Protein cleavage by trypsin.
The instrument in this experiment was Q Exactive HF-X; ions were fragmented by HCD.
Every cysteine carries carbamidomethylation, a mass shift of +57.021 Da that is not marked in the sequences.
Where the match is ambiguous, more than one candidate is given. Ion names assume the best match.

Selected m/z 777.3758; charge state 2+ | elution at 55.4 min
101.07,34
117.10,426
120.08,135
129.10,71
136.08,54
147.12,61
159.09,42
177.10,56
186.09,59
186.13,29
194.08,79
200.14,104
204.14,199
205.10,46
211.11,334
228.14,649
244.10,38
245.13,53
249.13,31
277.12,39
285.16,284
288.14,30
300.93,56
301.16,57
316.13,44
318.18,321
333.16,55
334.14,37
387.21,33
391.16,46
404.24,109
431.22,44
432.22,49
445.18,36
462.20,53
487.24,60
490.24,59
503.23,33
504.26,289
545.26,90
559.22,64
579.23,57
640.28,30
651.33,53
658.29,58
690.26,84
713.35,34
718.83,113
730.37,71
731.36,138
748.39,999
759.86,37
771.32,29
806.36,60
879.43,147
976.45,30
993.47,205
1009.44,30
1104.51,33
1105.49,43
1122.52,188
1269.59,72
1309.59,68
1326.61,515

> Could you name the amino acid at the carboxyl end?
K (lysine).

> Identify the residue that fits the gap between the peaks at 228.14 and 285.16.
The peaks are 57.02 apart, matching glycine (G) with residue mass 57.02.

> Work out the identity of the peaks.
- y1+, 147.12
- y2+, 204.14
- y3+, 318.18
- y4+, 504.26
- y5+, 651.33
- y6+, 748.39
- y7+, 879.43
- y8+, 993.47
- y9+, 1122.52
- y10+, 1269.59
- y11+, 1326.61
- b2+, 228.14
- b3+, 285.16
- b7+, 806.36
- y1-H2O+, 129.10
- y2-H2O+, 186.13
- y4-NH3+, 487.24
- y6-NH3+, 731.36
- y8-NH3+, 976.45
- y9-H2O+, 1104.51
- y9-NH3+, 1105.49
- y11-NH3+, 1309.59
- y12-H2O++, 718.83
- b2-NH3+, 211.11
- b6-NH3+, 658.29
- a2+, 200.14
- int(GF-CO), 177.10
- int(QG), 186.09
- int(GF), 205.10
- int(EN), 244.10
- int(PF), 245.13
- int(FE-CO), 249.13
- int(FE), 277.12
- int(GFE-H2O), 316.13
- int(QGF), 333.16
- int(GFE), 334.14
- int(FEN), 391.16
- int(PFW), 431.22
- int(QGFE), 462.20
- int(PFWN), 545.26
- Q immonium, 101.07
- F immonium, 120.08
- W immonium, 159.09

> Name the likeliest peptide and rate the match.
VQGFENMPFWNGK [0.99]

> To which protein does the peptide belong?
ABC transporter permease (oppC, A0A1D2KNP5, Brochothrix thermosphacta), residues 87 to 99.

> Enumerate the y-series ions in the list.
y1, y2, y3, y4, y5, y6, y7, y8, y9, y10 and y11.